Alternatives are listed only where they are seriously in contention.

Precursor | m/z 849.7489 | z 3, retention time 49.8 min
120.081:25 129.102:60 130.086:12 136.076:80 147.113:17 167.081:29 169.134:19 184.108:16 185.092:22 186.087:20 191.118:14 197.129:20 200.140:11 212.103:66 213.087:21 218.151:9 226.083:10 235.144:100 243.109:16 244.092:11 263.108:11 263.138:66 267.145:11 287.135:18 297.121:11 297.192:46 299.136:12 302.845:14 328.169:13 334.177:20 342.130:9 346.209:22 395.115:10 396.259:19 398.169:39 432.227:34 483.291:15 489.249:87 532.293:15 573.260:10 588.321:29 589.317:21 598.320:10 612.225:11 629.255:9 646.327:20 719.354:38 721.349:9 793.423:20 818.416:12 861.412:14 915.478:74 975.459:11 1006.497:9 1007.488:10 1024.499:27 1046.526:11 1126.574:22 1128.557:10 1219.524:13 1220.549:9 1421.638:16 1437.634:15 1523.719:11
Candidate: (+42.01)-AANQDSPAKVPDGQPNPVMVGPGMK - confident, 99%
PTMs: acetylation on the N-terminus
Monoisotopic mass: 2546.2257 Da
Explained intensity: 49%
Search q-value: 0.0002
Observed mass: 2546.225 Da
Stretches of unproven order: A1-A2, Q4-S6, P7-V10, P11-Q14, P15-N16, P22-M24
Peaks accounted for:
y1 147.113
y4 432.227
y5 489.249
y6 588.321
y7 719.354
y8 818.416
y9 915.478
y11 1126.574
y15 1523.719
b2 185.092
b3 299.136
b6 629.255
b10 1024.499
b14 1421.638
y1-H2O 129.102
y1-NH3 130.086
b2-H2O 167.081
b6-NH3 612.225
b10-H2O 1006.497
b10-NH3 1007.488
internal-GPG 212.103
internal-PAK 297.192
internal-PVM 328.169
internal-PAKV 396.259
internal-PDGQ 398.169
Probable second peptide in the scan: YVAFDENSQGGWGAAK, 2+, precursor 850.39. Ions: y2 218.151, b2 263.138, b3 334.177, y4 346.209, y7 646.327, y10 975.459, y14 1437.634

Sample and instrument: Conditions of this sample: material: conidial surface peptides (trypsin shaving); medium: potato dextrose agar. Enzyme: trypsin. Instrument = Q Exactive HF.